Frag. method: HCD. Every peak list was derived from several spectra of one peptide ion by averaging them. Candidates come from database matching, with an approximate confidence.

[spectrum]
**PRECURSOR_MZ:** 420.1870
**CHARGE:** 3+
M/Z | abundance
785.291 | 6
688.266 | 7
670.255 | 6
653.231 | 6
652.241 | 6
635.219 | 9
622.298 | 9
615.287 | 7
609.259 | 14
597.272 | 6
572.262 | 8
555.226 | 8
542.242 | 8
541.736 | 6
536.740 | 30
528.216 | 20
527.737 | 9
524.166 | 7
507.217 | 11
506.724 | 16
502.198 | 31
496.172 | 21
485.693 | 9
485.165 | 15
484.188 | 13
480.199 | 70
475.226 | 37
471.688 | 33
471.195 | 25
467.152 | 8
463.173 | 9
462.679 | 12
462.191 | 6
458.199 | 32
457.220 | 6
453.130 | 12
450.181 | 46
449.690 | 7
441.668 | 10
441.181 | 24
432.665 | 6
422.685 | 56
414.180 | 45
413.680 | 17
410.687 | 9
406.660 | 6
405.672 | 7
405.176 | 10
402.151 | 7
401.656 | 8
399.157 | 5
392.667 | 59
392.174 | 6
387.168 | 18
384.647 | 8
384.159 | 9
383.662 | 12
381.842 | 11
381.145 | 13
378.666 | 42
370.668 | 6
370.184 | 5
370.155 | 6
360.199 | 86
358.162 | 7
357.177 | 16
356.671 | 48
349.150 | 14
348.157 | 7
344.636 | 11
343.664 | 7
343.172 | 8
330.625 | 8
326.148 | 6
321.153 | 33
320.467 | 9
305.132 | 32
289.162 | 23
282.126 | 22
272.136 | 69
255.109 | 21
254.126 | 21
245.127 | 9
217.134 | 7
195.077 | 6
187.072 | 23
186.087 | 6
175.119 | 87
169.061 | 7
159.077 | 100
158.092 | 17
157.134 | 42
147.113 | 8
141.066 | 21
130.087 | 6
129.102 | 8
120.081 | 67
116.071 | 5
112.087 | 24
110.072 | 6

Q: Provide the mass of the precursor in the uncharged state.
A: Evaluating 3 × (m/z − 1.00728) gives 1257.539 Da.

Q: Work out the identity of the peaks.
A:
112.087 → imm(R-NH3)
120.081 → imm(F)
158.092 → y1-NH3
159.077 → a2
169.061 → b2-H2O
175.119 → y1
186.087 → internal-AN
187.072 → b2
272.136 → y2-NH3
289.162 → y2
320.467 → y8+++
343.172 → y3-NH3
358.162 → y9+++
360.199 → y3
381.842 → y10+++
414.180 → precursor-H2O+++
453.130 → b4
457.220 → y4-H2O
458.199 → y4-NH3
471.195 → y8-H2O++
471.688 → y8-NH3++
475.226 → y4
480.199 → y8++
524.166 → b5
527.737 → y9-H2O++
536.740 → y9++
572.262 → y10++
622.298 → y5

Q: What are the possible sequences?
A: DAIDALFDANR and a potassium ion in place of a proton (+37.956 Da), position not fixed by the fragments
ID confidence: 99%
Competing matches: -